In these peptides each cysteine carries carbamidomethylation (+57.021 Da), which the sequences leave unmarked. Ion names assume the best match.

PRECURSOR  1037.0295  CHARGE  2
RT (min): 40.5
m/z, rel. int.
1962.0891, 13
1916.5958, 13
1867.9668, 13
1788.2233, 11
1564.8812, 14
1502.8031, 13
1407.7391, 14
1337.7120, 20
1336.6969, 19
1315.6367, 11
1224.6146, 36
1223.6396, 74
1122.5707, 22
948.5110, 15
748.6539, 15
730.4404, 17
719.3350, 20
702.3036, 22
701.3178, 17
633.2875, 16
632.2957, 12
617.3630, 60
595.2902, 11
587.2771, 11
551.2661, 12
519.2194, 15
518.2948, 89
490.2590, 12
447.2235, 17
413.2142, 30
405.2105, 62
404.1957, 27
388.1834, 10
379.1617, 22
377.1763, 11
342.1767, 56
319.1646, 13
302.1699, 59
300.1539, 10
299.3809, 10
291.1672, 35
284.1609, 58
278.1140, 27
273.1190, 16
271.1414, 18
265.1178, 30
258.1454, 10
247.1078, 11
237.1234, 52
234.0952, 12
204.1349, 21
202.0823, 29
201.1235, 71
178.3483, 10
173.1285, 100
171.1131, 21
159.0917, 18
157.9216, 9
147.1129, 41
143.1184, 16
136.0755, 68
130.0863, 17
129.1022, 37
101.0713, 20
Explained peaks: {"147.1129": "y1 +K", "204.1349": "y2 +G", "291.1672": "y3 +S", "405.2105": "y4 +N", "518.2948": "y5 +L", "617.3630": "y6 +V", "730.4404": "y7 +I", "948.5110": "y9 +SM", "1122.5707": "y11 +SS", "1223.6396": "y12 +T", "1336.6969": "y13 +I", "1407.7391": "y14 +A", "201.1235": "b2 +TV", "302.1699": "b3 +T", "129.1022": "y1-H2O", "130.0863": "y1-NH3", "388.1834": "y4-NH3", "284.1609": "b3-H2O", "447.2235": "b4-H2O", "719.3350": "b7-H2O", "173.1285": "a2", "202.0823": "NS internal", "237.1234": "TY-CO internal", "247.1078": "TY-H2O internal", "265.1178": "TY internal", "273.1190": "NSA internal", "278.1140": "YN internal", "379.1617": "TYN internal", "136.0755": "immonium Y"}
Proposed peptide: TVTYNSAITSSSMIVLNSGK
ID confidence: 0.99
Elemental formula: C88H149N23O32S; Precursor error: -0.7 ppm; Matched intensity: 66%; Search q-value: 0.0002; Protein: Complement C1q subcomponent subunit C (C1QC, B5X3K9); Location: 131-150; Protein's organism: Salmo salar; Precursor neutral mass: 2072.044 Da

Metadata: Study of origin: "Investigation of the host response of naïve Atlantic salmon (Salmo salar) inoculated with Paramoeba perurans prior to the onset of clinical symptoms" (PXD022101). The biological material was derived from Salmo salar. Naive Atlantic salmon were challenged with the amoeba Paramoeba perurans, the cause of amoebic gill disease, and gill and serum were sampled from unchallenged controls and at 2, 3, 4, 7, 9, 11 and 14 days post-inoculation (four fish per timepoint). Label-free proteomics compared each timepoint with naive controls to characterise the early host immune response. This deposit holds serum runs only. Experimental condition: material: blood serum. Digestion was done with trypsin. Run on Q Exactive, fragmented with HCD.